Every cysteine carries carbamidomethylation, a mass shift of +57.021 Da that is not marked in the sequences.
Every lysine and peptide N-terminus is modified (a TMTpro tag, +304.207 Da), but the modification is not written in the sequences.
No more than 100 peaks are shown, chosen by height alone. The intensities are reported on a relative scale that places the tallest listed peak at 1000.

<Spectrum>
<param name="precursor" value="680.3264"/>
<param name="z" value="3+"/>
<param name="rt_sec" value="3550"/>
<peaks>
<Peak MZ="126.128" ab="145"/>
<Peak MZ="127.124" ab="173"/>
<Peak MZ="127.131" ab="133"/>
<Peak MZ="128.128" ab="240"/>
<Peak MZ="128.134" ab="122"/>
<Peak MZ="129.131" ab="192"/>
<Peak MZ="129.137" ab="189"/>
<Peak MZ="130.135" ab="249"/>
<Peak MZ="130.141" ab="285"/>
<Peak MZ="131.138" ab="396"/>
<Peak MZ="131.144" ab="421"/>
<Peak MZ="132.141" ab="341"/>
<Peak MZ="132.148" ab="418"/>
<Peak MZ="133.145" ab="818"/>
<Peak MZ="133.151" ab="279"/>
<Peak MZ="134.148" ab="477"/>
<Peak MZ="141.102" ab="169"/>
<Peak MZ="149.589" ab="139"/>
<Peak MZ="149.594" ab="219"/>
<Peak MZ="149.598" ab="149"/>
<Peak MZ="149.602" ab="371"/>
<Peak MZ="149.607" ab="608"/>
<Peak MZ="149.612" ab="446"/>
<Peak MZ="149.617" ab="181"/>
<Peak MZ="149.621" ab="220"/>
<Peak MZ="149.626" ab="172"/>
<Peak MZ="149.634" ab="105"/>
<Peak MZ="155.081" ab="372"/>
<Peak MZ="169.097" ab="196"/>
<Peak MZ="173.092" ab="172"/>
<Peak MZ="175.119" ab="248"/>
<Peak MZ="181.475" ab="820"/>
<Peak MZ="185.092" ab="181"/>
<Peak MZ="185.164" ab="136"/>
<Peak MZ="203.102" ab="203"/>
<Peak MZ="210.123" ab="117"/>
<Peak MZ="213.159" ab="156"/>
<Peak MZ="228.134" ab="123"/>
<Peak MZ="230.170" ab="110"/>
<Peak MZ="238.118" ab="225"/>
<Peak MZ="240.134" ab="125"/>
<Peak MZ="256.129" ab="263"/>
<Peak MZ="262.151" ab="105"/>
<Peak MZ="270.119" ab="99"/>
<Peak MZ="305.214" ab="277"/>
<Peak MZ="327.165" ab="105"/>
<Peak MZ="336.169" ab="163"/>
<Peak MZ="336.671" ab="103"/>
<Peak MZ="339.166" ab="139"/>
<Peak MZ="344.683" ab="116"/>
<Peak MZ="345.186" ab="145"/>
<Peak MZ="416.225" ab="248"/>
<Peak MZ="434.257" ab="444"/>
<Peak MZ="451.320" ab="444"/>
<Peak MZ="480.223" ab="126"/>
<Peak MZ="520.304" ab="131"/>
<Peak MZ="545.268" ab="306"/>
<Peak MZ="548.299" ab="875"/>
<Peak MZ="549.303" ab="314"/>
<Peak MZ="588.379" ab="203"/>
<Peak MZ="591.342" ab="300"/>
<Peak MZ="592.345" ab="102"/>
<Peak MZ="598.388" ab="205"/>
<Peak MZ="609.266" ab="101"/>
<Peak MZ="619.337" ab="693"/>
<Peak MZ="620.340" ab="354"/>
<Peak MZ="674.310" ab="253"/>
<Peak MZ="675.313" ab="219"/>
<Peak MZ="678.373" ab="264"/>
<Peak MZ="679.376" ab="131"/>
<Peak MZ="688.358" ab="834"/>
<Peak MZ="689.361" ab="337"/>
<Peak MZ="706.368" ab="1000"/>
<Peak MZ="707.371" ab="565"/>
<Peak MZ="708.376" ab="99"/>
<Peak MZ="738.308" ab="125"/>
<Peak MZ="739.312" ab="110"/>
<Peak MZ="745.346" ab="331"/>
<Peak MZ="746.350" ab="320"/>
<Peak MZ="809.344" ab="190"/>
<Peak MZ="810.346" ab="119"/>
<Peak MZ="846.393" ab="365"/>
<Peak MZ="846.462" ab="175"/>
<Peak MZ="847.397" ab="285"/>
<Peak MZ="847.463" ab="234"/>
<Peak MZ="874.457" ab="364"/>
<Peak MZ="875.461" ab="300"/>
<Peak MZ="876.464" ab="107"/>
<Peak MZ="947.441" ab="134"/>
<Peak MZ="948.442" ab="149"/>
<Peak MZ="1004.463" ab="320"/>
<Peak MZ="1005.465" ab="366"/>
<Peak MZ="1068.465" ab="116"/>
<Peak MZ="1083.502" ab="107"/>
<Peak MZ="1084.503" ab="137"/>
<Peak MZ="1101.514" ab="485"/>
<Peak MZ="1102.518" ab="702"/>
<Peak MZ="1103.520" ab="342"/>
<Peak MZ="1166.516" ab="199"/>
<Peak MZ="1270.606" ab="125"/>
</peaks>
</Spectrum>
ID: ENASPAPGTTAEEAM[Oxidation]SR
P(correct): 99%
Modifications: oxidation on M15
Chemical formula: C76[13C]7H136N22[15N]2O33S
Error: -1.2 ppm
Backbone bonds with an ion: 12 of 16
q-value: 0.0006
Fragment annotation:
706.37 → b4
548.30 → b2
688.36 → b4-H2O
133.15 → reporter ion
619.34 → b3
707.37 → b4 isotope
1101.51 → y11-CH4SO
134.15 → reporter ion
434.26 → b1
131.14 → reporter ion
132.15 → reporter ion
131.14 → reporter ion
1005.47 → y10-CH4SO isotope
846.39 → y8-CH4SO
874.46 → b6
620.34 → b3 isotope
132.14 → reporter ion
689.36 → b4-H2O isotope
745.35 → y7-CH4SO
746.35 → y7-CH4SO isotope
1004.46 → y10-CH4SO
549.30 → b2 isotope
545.27 → y5-CH4SO
875.46 → b6 isotope
591.34 → a3
130.14 → reporter ion
847.40 → y8-CH4SO isotope
133.15 → reporter ion
305.21 → intact tag
678.37 → a4
256.13 → int ASP
674.31 → y6-CH4SO
130.14 → reporter ion
175.12 → y1
416.23 → y4-CH4SO
128.13 → reporter ion
238.12 → int ASP-H2O
675.31 → y6-CH4SO isotope
129.13 → reporter ion
809.34 → y7
129.14 → reporter ion
846.46 → a6
127.12 → reporter ion
948.44 → y9-CH4SO isotope
345.19 → y3-CH4SO
126.13 → reporter ion
947.44 → y9-CH4SO
127.13 → reporter ion
520.30 → a2
679.38 → a4 isotope
480.22 → y4
738.31 → y6
128.13 → reporter ion
810.35 → y7 isotope
1068.47 → y10
739.31 → y6 isotope
876.46 → b6 2nd isotope
327.17 → int ASPA
262.15 → y2
592.35 → a3 isotope
609.27 → y5
708.38 → b4 2nd isotope

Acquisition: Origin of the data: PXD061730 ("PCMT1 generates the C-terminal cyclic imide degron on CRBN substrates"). Organisms in this study: Homo sapiens and Mus musculus. Conditions of this sample: run type: fraction series; material: hippocampus; tmt channels: wild type and Crbn knockout mice (4 each); fraction: 4. The proteins had been digested by trypsin. MS/MS on Orbitrap Eclipse, fragmentation by HCD.